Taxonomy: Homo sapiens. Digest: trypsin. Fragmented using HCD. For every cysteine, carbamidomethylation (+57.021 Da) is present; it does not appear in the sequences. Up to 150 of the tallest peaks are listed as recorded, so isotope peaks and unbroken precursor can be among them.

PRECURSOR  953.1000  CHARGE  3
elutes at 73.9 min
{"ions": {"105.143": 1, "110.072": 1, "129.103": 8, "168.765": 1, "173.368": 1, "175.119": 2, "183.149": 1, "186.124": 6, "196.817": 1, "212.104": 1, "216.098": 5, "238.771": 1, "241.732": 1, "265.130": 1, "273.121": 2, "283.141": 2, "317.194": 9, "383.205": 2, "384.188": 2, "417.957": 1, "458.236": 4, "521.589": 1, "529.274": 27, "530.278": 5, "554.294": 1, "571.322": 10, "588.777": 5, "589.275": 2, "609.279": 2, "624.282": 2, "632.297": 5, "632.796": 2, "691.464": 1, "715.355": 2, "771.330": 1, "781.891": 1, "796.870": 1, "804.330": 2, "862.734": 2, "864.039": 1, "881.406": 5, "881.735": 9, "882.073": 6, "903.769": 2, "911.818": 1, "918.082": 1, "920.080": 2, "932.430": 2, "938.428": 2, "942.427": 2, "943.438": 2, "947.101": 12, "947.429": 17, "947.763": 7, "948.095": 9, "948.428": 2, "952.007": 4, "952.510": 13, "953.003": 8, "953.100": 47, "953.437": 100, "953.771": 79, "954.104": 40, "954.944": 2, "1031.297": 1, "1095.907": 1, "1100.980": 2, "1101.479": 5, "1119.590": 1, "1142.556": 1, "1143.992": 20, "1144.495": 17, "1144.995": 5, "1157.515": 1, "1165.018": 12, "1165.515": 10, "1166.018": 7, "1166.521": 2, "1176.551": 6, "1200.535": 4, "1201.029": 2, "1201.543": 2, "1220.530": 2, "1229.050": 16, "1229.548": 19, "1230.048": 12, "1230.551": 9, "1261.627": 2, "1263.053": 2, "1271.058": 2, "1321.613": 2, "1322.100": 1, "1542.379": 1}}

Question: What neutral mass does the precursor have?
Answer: Using (m/z − 1.00728) × 3, the mass is 2856.278 Da.

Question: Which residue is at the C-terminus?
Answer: Arginine [R].

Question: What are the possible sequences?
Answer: TNGKGISCMNTTLSESPFKCDPDAAR 0.99

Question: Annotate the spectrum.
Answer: y1 = 175.119, GK internal = 186.124, b2 = 216.098, b3 = 273.121, y3 = 317.194, b4-H2O = 383.205, b4-NH3 = 384.188, b5 = 458.236, y5 = 529.274, y5 iso1 = 530.278, b6-NH3 = 554.294, b6 = 571.322, y10^2+ = 588.777, y10^2+ iso1 = 589.275, b12-H2O^2+ = 624.282, y11^2+ = 632.297, y11^2+ iso1 = 632.796, y14^2+ = 796.870, y7 = 804.330, y24^3+ = 881.406, y24^3+ iso1 = 881.735, y24^3+ iso2 = 882.073, y8 = 932.430, prec-H2O^3+ = 947.101, prec-H2O^3+ iso1 = 947.429, prec-H2O^3+ iso2 = 947.763, prec-H2O^3+ iso3 = 948.095, prec^3+ = 953.100, prec^3+ iso1 = 953.437, prec^3+ iso2 = 953.771, prec^3+ iso3 = 954.104, y17^2+ = 954.944, y20^2+ = 1143.992, y20^2+ iso1 = 1144.495, y20^2+ iso2 = 1144.995, b21^2+ = 1165.018, b21^2+ iso1 = 1165.515, b21^2+ iso2 = 1166.018, b21^2+ iso3 = 1166.521, y10 = 1176.551, y21^2+ = 1200.535, y21^2+ iso1 = 1201.029, y22-NH3^2+ = 1220.530, y22^2+ = 1229.050, y22^2+ iso1 = 1229.548, y22^2+ iso2 = 1230.048, y22^2+ iso3 = 1230.551, b23^2+ = 1271.058, y24^2+ = 1321.613